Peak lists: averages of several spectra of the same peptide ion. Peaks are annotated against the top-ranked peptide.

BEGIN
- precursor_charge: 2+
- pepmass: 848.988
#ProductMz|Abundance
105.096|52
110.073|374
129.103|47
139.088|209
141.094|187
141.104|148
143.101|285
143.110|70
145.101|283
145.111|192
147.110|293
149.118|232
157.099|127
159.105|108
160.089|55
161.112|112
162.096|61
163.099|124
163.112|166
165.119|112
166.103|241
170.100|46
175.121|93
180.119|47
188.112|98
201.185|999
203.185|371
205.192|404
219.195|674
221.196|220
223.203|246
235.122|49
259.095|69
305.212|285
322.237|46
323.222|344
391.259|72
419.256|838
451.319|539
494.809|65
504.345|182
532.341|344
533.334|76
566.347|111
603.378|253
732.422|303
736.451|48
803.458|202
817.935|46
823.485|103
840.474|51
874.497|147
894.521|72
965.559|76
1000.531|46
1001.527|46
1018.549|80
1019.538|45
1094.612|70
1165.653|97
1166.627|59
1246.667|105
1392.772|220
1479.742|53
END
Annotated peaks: whole tag at 305.212; a1 at 391.259; b1 at 419.256; y1 at 451.319; a2 at 504.345; b2 at 532.341; y2 at 566.347; b3 at 603.378; b4 at 732.422; y4 at 736.451; b5 at 803.458; y5 at 823.485; p-NH3++ at 840.474; b6 at 874.497; y6 at 894.521; y7 at 965.559; b8-H2O at 1000.531; b8-NH3 at 1001.527; b8 at 1018.549; b8 13C at 1019.538; y8 at 1094.612; b10 at 1246.667
Best match: [iTRAQ8plex]-NIAEAASGIDK[iTRAQ8plex]
Confidence: firm
Modified residues: an iTRAQ 8-plex tag on the N-terminus and an iTRAQ 8-plex tag on K11; Formula: C59[13C]14H125N19[15N]2O24; Theoretical neutral mass: 1695.9617 Da; Intensity explained: 34%; Cleavages seen: 10 of 10; Protein: Glyoxalase ElbB (elbB, P0ABU5); Location: 197-207

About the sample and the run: The sample was taken from Escherichia coli. Precursors were fragmented using HCD.